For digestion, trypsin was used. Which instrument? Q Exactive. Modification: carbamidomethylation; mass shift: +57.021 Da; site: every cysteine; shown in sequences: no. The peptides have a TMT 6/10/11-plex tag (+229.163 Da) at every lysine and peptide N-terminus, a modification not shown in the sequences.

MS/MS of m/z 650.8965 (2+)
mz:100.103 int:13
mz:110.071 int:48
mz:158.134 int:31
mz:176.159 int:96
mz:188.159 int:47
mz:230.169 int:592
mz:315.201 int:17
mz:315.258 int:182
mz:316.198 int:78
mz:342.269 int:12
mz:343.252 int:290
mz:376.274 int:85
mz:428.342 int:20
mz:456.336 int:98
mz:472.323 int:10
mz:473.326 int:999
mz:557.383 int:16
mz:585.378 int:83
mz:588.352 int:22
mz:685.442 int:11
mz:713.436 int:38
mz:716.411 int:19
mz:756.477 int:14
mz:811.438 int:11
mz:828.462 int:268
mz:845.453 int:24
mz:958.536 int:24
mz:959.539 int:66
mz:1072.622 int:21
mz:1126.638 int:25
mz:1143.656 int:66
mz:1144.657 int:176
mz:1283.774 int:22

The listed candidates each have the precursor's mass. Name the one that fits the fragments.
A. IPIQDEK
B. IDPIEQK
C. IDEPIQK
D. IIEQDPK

D fits best.

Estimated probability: 99%
Annotated peaks:
376.274: y1+
473.326: y2+
588.352: y3+
716.411: y4+
845.453: y5+
958.536: y6+
343.252: b1+
456.336: b2+
585.378: b3+
713.436: b4+
828.462: b5+
811.438: b5-NH3+
315.258: a1+
428.342: a2+
557.383: a3+
685.442: a4+
230.169: cleaved tag